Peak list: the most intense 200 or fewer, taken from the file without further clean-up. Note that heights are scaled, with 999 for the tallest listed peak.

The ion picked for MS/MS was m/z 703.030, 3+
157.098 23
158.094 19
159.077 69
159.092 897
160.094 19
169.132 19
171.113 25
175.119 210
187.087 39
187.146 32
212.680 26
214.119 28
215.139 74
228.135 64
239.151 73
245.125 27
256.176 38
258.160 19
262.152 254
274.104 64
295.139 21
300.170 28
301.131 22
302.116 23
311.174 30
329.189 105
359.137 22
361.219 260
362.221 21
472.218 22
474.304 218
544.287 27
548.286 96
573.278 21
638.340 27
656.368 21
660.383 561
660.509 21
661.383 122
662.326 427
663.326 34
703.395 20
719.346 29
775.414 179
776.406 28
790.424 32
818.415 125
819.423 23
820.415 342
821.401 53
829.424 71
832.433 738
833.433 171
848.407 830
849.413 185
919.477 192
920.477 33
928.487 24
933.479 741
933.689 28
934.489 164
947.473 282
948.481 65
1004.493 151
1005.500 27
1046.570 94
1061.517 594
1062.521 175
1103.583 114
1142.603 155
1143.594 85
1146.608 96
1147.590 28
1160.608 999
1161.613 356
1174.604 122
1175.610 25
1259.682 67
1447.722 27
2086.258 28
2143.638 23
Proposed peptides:
- VRYENWVGGLTGDWLVSR [almost certain, 99%]
Modifications: none | Intensity explained: 91% | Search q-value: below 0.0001 | Protein match: Valine--tRNA ligase (valS, A0AAD3X5E4) | Protein positions: 447-464
Assigned peaks: y1 at 175.12 | y2 at 262.15 | y3 at 361.22 | y4 at 474.30 | y5 at 660.38 | y6 at 775.41 | y7 at 832.43 | y8 at 933.48 | y9 at 1046.57 | y10 at 1103.58 | y11 at 1160.61 | y12 at 1259.68 | b2 at 256.18 | b4 at 548.29 | b5 at 662.33 | b6 at 848.41 | b7 at 947.47 | b8 at 1004.49 | b9 at 1061.52 | b10 at 1174.60 | y1-NH3 at 158.09 | y2-NH3 at 245.13 | y11-H2O at 1142.60 | b2-NH3 at 239.15 | a6 at 820.42 | a7 at 919.48 | a10 at 1146.61 | int. VG at 157.10 | int. TG at 159.08 | int. GL at 171.11 | int. LT-CO at 187.15 | int. VGG at 214.12 | int. LT at 215.14 | int. GGL at 228.14 | int. TGD at 274.10 | int. WL at 300.17 | int. NW at 301.13 | int. DW at 302.12 | int. GDW at 359.14 | int. GDWL at 472.22 | W immonium at 159.09 | W immonium 13C at 160.09 | y3 13C at 362.22 | y5 13C at 661.38 | b5 13C at 663.33 | y7 13C at 833.43 | b6 13C at 849.41 | a7 13C at 920.48 | y8 13C at 934.49 | b7 13C at 948.48 | b8 13C at 1005.50 | b9 13C at 1062.52 | y11 13C at 1161.61 | b10 13C at 1175.61

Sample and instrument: organism=Microbacterium sp. The sample: strain: HG3. Protein cleavage by trypsin. What were the spectra measured on? Q Exactive HF.